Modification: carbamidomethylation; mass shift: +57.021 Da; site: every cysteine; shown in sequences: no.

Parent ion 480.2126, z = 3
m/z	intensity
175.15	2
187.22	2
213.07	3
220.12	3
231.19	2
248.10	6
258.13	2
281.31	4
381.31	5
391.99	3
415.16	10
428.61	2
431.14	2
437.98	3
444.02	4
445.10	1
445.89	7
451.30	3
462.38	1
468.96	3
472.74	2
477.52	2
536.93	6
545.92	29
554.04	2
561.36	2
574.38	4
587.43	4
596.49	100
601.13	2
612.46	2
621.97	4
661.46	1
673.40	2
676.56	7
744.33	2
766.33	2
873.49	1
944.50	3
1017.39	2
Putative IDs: {"SCTEAEAETRER": 0.99}
Share of listed intensity explained: 73% | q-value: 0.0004 | Source protein: Ankyrin-2 isoform X1 (ANK2, A0ABM5GJJ7) | Taxon: Pogona vitticeps | Observed mass: 1437.616 Da | Stretches of unproven order: E4-A5, A7-E8, T9-R12
Ions assigned: 281.31 = y4^2+; 381.31 = y6^2+; 445.89 = y7^2+; 545.92 = y9^2+; 596.49 = y10^2+; 676.56 = y11^2+; 451.30 = y11^3+; 248.10 = b2; 744.33 = y6-17; 944.50 = y8-17; 536.93 = y9-18^2+; 587.43 = y10-18^2+; 220.12 = a2

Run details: Taxonomy: Pogona vitticeps. The sample was digested using trypsin. The mass spectrometer was Orbitrap Fusion Lumos. Fragments were measured at unit resolution, so match them within 0.5 m/z.